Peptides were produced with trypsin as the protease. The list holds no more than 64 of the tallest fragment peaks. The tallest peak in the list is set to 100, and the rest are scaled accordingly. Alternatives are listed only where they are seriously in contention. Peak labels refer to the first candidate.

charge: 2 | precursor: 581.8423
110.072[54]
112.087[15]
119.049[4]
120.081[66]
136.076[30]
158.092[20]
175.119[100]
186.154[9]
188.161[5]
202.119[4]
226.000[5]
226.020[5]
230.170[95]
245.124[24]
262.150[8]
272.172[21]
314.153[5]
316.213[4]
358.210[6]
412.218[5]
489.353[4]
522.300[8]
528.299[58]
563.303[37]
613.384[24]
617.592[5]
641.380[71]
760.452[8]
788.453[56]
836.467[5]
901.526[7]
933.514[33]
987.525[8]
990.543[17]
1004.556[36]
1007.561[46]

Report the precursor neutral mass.
1161.670 Da; that is (m/z − 1.00728) times 2.

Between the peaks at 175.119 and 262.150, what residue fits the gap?
Observed 87.031, residue mass 87.032, matched to serine (S).

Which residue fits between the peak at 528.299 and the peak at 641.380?
Gap: 113.081 | Match: leucine or isoleucine (L/I) | Residue mass: 113.084

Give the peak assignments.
[(175.119, "y1 +R"), (262.150, "y2 +S"), (522.300, "y4 +FI"), (836.467, "y7 +SNI"), (528.299, "b3 +[TMT6plex]-PSN"), (641.380, "b4 +I"), (788.453, "b5 +F"), (901.526, "b6 +I"), (158.092, "y1-NH3"), (245.124, "y2-NH3"), (358.210, "y3-NH3"), (613.384, "a4"), (760.452, "a5"), (112.087, "immonium R-NH3"), (120.081, "immonium F"), (230.170, "cleaved tag")]

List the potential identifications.
[TMT6plex]-PSNIFISR
ID confidence: 99%
Lower-ranked matches: -